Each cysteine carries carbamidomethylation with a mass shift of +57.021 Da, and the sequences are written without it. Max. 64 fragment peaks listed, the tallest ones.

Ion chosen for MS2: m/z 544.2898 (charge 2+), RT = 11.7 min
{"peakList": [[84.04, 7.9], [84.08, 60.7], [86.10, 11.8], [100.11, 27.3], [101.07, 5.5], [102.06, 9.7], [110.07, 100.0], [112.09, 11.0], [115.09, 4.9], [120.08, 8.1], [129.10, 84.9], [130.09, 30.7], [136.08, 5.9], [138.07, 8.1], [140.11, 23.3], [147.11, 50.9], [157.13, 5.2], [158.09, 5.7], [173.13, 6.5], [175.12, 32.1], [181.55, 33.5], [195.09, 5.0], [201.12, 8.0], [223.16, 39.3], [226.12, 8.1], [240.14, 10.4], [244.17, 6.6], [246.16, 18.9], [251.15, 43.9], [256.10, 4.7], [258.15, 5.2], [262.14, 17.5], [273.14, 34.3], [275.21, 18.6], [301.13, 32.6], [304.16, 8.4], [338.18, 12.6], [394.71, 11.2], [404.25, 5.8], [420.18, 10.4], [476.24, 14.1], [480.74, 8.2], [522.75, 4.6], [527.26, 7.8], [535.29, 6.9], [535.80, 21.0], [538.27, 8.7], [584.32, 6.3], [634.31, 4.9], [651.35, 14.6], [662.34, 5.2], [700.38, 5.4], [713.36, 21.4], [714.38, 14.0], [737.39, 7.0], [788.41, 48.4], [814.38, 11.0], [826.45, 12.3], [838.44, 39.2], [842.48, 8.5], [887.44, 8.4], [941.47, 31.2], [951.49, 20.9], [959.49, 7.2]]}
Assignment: K[Propionyl]NREELDK
Certainty: low, 60%
Measured neutral mass: 1086.565 Da
Marked peaks: 129.10 y1-H2O; 84.08 imm. K-NH3; 147.11 y1; 941.47 b7; 130.09 y1-NH3; 713.36 b5; 262.14 y2; 826.45 b6; 86.10 imm. L/I; 112.09 imm. R-NH3; 102.06 imm. E; 84.04 imm. E-H2O; 535.29 precursor-H2O^2; 584.32 b4; 157.13 a1

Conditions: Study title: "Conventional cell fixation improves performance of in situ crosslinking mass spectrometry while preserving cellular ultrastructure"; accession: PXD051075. Organisms in this study: Escherichia coli and Homo sapiens. Experimental condition: strain: A549; material: cells; treatment: 4% formaldehyde fixation; dose: 1 mM labeling reagent; time: 30 min labeling; medium: Ham's F-12K with 10% FBS. The protein sample was treated with trypsin for digestion. Tandem mass spectra were obtained on Orbitrap Eclipse by means of HCD fragmentation.